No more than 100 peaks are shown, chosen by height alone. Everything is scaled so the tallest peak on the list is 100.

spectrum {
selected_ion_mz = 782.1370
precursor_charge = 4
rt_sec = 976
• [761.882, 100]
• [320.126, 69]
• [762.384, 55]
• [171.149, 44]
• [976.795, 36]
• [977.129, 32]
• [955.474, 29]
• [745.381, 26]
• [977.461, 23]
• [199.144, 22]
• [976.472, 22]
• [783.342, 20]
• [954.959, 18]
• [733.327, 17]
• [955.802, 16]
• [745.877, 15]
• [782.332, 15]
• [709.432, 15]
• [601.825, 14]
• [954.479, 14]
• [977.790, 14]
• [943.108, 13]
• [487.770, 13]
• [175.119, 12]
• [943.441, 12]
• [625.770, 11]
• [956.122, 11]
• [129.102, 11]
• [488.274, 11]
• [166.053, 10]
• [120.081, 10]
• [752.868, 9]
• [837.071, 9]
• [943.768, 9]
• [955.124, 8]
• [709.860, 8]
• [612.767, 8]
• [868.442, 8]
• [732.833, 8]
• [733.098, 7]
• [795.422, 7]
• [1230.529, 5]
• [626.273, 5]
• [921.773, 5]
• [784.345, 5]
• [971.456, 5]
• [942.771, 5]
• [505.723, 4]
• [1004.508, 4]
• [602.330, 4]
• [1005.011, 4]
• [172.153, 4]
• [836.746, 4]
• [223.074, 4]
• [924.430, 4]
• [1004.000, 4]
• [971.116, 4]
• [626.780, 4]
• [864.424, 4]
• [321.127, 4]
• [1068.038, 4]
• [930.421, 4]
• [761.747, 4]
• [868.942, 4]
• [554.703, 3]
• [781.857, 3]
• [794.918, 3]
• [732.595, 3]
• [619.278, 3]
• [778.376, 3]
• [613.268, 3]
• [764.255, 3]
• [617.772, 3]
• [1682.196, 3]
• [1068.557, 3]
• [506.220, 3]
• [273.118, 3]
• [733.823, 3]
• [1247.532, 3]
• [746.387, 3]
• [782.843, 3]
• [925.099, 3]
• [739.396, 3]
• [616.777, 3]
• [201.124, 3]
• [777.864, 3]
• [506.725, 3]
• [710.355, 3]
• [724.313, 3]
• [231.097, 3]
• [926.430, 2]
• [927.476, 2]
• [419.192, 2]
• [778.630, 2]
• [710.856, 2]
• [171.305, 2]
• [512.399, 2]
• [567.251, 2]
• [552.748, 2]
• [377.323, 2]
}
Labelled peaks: 175.119 -> y1, 487.770 -> y9²⁺, 601.825 -> y11²⁺, 709.860 -> y13²⁺, 745.381 -> y14²⁺, 794.918 -> y15²⁺, 868.442 -> y16²⁺, 954.479 -> y18²⁺, 1004.000 -> y19²⁺, 1068.038 -> y20²⁺, 836.746 -> y24³⁺, 942.771 -> y27³⁺, 976.472 -> y28³⁺, 732.595 -> y28⁴⁺, 199.144 -> b2, 171.149 -> a2, 777.864 -> p-NH3⁴⁺, 273.118 -> internal TGN, 419.192 -> internal VGDF, 120.081 -> immonium F, 172.153 -> a2 isotope, 488.274 -> y9²⁺ isotope, 602.330 -> y11²⁺ isotope, 745.877 -> y14²⁺ isotope, 868.942 -> y16²⁺ isotope, 943.108 -> y27³⁺ isotope, 943.441 -> y27³⁺ 2nd isotope, 943.768 -> y27³⁺ 3rd isotope, 1004.508 -> y19²⁺ isotope, 1005.011 -> y19²⁺ 2nd isotope
Rank 1: VVTGNM(ox)GSNDKVGDFVATDLDTGRPSTTVR (prob. 0.90)
PTMs: oxidation on M6 | Molecular formula: C129H213N39O49S | Calculated monoisotopic mass: 3124.5095 Da | Precursor error: +3.0 ppm | Intensity explained: 30% | Cleavages seen: 13 of 29 | Protein: Desmoglein-1 (DSG1, Q02413) | Location: 393-422 | Species: Homo sapiens | Observed mass: 3124.519 Da

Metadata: The origin of the sample is Homo sapiens. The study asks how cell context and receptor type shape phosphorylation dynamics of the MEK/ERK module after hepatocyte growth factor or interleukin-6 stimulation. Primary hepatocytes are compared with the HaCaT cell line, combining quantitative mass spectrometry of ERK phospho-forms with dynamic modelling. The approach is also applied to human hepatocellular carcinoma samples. The experiment used HCD for fragmentation.